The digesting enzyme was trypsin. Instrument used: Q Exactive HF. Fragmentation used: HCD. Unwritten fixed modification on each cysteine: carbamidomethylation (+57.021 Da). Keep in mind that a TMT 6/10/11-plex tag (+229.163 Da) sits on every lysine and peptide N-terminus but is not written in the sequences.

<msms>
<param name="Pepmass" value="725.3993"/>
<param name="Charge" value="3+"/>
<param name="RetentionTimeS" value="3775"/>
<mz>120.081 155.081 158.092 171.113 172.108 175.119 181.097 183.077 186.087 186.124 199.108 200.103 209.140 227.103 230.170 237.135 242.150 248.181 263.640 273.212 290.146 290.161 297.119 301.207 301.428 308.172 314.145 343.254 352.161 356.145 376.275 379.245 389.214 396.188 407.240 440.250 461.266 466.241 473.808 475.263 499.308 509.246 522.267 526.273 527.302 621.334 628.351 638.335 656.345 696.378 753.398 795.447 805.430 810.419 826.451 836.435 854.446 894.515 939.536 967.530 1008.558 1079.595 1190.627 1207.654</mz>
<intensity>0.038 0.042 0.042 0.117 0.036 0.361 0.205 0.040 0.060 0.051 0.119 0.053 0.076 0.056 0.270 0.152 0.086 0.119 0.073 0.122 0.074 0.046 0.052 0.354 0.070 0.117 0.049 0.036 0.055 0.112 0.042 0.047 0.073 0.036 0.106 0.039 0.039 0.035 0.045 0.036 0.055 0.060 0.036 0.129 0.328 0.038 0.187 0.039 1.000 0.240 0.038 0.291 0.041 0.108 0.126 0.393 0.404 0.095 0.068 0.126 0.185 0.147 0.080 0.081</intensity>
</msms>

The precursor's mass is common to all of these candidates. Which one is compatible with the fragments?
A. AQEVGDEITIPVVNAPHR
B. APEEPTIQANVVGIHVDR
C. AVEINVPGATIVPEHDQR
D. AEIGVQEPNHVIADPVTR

APEEPTIQANVVGIHVDR, choice B.

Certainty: very strong
Matched peaks: 158.092: y1-NH3; 171.113: internal-GI; 172.108: internal-QA-CO; 175.119: y1; 181.097: internal-PT-H2O; 186.087: internal-AN; 199.108: internal-PT; 200.103: internal-QA; 209.140: internal-HV-CO; 227.103: internal-PE; 230.170: intact tag; 237.135: internal-HV; 242.150: internal-IQ; 263.640: y4 2+; 273.212: a1; 290.146: y2; 301.207: b1; 308.172: internal-GIH; 314.145: internal-QAN; 352.161: internal-HVD; 356.145: internal-PEE; 389.214: y3; 407.240: internal-VGIH; 440.250: internal-PTIQ; 499.308: a3; 509.246: y4-NH3; 526.273: y4; 527.302: b3; 628.351: a4; 638.335: b4-H2O; 656.345: b4; 696.378: y6; 753.398: b5; 795.447: y7; 826.451: a6; 836.435: b6-H2O; 854.446: b6; 894.515: y8; 939.536: a7; 967.530: b7; 1008.558: y9; 1079.595: y10; 1190.627: y11-NH3; 1207.654: y11